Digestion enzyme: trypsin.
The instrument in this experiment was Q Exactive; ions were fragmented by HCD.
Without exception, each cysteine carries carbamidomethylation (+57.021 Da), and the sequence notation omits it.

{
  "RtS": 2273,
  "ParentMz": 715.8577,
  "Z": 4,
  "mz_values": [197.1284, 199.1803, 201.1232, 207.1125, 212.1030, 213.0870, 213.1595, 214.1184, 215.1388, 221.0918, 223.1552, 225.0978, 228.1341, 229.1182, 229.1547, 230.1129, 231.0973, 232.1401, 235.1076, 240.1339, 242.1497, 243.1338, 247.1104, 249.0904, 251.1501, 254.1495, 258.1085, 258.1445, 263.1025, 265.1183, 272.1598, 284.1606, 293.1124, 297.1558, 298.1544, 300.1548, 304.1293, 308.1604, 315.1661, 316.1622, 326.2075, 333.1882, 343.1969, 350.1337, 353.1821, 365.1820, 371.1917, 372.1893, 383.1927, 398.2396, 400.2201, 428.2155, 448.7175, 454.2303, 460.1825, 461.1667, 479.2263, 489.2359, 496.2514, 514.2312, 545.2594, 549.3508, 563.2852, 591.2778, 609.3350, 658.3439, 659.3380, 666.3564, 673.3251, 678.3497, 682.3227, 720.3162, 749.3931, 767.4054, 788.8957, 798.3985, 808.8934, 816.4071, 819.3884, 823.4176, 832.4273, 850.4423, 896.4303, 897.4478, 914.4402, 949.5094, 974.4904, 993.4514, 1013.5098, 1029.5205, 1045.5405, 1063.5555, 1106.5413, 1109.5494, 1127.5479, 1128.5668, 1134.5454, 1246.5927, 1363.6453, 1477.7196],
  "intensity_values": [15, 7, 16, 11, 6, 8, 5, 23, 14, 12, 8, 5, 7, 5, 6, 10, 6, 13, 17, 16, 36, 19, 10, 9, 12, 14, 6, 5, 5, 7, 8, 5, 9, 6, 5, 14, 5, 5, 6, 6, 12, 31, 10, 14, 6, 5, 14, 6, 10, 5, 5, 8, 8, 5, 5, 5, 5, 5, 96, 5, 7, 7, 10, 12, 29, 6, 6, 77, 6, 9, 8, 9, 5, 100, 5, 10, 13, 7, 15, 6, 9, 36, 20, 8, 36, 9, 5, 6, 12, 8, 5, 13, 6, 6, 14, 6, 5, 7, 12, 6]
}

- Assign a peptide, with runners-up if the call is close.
  AGLEGYEVGKETELGTVNVM(+15.99)TGIYTGR
Chance of being right: 99%
Other contenders: none found

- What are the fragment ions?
  * 232.1401 = y(2)
* 333.1882 = y(3)
* 496.2514 = y(4)
* 609.3350 = y(5)
* 666.3564 = y(6)
* 767.4054 = y(7)
* 914.4402 = y(8)
* 1013.5098 = y(9)
* 1127.5479 = y(10)
* 749.3931 = y(14)^2
* 242.1497 = b(3)
* 371.1917 = b(4)
* 428.2155 = b(5)
* 591.2778 = b(6)
* 720.3162 = b(7)
* 819.3884 = b(8)
* 1363.6453 = b(13)
* 682.3227 = b(13)^2
* 316.1622 = y(3)-17
* 479.2263 = y(4)-17
* 850.4423 = y(8)-64
* 896.4303 = y(8)-18
* 448.7175 = y(8)-18^2
* 949.5094 = y(9)-64
* 1063.5555 = y(10)-64
* 1109.5494 = y(10)-18
* 353.1821 = b(4)-18
* 808.8934 = b(16)-18^2
* 343.1969 = a(4)
* 400.2201 = a(5)
* 563.2852 = a(6)
* 201.1232 = int TV
* 213.0870 = int ET-18
* 214.1184 = int VN
* 215.1388 = int LE-28
* 221.0918 = int GY
* 229.1182 = int EV
* 231.0973 = int ET
* 240.1339 = int KE-18
* 243.1338 = int LE
* 247.1104 = int VM(+15.99)
* 249.0904 = int M(+15.99)T
* 254.1495 = int LGT-18
* 258.1445 = int KE
* 265.1183 = int YT
* 272.1598 = int LGT
* 293.1124 = int YE
* 297.1558 = int GKE-18
* 300.1548 = int GLE
* 315.1661 = int GKE
* 350.1337 = int EGY
* 372.1893 = int GTVN

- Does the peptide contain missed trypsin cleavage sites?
  1, located after K10.

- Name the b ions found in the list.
  b3, b4, b5, b6, b7, b8 and b13.

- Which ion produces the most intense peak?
  m/z 767.4054 is due to y(7), that is, the last 7 residues (TGIYTGR), charge 1+.